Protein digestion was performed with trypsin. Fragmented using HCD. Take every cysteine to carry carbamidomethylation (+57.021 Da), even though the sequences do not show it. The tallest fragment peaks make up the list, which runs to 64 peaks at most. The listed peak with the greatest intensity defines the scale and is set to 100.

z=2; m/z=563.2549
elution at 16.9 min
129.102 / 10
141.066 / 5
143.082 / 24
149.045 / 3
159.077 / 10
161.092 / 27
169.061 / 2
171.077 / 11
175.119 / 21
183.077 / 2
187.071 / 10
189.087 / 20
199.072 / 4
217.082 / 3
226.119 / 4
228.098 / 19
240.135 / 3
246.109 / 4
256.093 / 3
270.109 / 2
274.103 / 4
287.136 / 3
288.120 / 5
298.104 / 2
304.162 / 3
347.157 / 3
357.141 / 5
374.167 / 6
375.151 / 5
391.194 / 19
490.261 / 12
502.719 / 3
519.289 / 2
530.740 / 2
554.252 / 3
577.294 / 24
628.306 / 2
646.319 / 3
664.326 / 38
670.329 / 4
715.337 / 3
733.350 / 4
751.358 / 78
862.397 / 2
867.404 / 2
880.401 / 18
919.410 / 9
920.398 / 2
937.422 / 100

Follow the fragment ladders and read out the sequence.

With m/z 563.2549 and charge 2+, the precursor has a neutral mass of 1124.495 Da.

Series: y; read from: C-terminus; start: water plus a proton (19.018):
y1 175.119: +156.101 = R
y2 304.162: +129.043 = E
y3 391.194: +87.032 = S
y4 490.261: +99.067 = V
y5 577.294: +87.033 = S
y6 664.326: +87.032 = S
y7 751.358: +87.032 = S
y8 880.401: +129.043 = E
y9 937.422: +57.021 = G
What is left from the last y ion to MH+: 188.08 = possibly G + M, or S + T (order not shown)

From the N-terminus, the b series, with one proton (1.007) as its origin:
b2 189.087: +188.080 = possibly G + M, or S + T (order not shown)
b3 246.109: +57.022 = G
b4 375.151: +129.042 = E

Sequence with mass gaps: [188.080 Da]GESSSVSER.

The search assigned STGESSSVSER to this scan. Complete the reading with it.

- ST: calculated 188.080, observed 188.080
Whole peptide: calculated 1124.495 Da, measured 1124.495.

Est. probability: 99%
Assignments:
175.119	y1
304.162	y2
391.194	y3
490.261	y4
577.294	y5
664.326	y6
751.358	y7
880.401	y8
937.422	y9
189.087	b2
246.109	b3
375.151	b4
287.136	y2-NH3
374.167	y3-NH3
646.319	y6-H2O
733.350	y7-H2O
862.397	y8-H2O
919.410	y9-H2O
920.398	y9-NH3
171.077	b2-H2O
228.098	b3-H2O
357.141	b4-H2O
161.092	a2
347.157	a4
554.252	precursor-H2O(2+)
141.066	internal-TG-H2O
159.077	internal-TG
169.061	internal-GE-H2O
187.071	internal-GE
199.072	internal-ES-H2O
217.082	internal-ES
256.093	internal-GES-H2O
270.109	internal-TGE-H2O
274.103	internal-GES
288.120	internal-TGE